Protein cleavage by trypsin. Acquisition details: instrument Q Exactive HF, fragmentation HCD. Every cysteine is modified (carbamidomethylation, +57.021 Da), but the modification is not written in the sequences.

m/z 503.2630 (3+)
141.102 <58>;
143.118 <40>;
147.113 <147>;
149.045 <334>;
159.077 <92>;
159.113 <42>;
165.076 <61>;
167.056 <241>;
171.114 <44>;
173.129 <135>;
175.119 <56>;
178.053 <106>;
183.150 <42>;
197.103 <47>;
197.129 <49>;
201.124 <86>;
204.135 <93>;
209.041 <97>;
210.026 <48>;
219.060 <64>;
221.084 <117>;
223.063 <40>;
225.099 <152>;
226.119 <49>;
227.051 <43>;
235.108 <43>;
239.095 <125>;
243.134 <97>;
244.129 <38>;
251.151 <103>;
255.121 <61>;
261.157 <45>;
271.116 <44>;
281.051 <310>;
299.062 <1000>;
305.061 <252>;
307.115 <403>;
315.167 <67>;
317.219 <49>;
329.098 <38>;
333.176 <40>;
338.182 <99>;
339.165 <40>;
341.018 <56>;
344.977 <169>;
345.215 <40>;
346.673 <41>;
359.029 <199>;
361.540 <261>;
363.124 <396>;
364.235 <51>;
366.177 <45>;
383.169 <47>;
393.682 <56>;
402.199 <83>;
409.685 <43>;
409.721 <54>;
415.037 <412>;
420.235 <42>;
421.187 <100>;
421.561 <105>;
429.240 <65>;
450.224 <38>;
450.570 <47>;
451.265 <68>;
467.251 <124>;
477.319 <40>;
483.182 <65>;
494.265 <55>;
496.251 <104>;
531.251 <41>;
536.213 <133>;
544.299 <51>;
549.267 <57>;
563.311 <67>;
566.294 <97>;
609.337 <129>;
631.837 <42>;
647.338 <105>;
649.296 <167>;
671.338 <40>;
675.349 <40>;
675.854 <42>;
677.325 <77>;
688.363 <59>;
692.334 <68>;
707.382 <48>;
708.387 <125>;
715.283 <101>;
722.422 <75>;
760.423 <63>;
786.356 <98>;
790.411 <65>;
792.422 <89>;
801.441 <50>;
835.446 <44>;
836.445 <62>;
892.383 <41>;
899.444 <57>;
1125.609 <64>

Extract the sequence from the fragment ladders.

Neutral mass 1506.767 Da (precursor m/z 503.2630, 3+).

y ions in order from the C-terminus, measured from water plus a proton (19.018):
y1 147.113: +128.095 = K
y2 261.157: +114.044 = N
y3 421.187: +160.030 = C(+57.02)
y4 536.213: +115.026 = D
y5 649.296: +113.083 = L/I
y6 786.356: +137.060 = H
y7 899.444: +113.088 = L/I
y9 1125.609: +226.165 = maybe L/I + L/I
Gap from the last y ion to MH+: 382.17 = an unread stretch

b ladder as read from the N-terminus, with a proton (1.007) as the base:
b2 159.077: +158.070 = a gap consistent with A + S, or G + T
b4 383.169: +224.092 = a gap consistent with H + S
b5 496.251: +113.082 = L/I
b6 609.337: +113.086 = L/I
b7 722.422: +113.085 = L/I

That gives [158.070][224.092]LLLHLDCNK; these steps do not settle the rest. L is written for L/I.

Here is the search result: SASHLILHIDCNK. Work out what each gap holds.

Gap 158.070 -> SA (158.069)
Gap 224.092 -> SH (224.091)
Total: 1506.761 Da calculated, 1506.767 Da from the precursor.

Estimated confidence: high, 99%
Identified fragments: 147.11 (y1), 261.16 (y2), 421.19 (y3), 536.21 (y4), 649.30 (y5), 786.36 (y6), 393.68 (y6^2), 899.44 (y7), 450.22 (y7^2), 1125.61 (y9), 563.31 (y9^2), 631.84 (y10^2), 421.56 (y10^3), 675.35 (y11^2), 450.57 (y11^3), 159.08 (b2), 383.17 (b4), 496.25 (b5), 609.34 (b6), 722.42 (b7), 544.30 (b10^2), 244.13 (y2-NH3), 675.85 (y11^2 13C)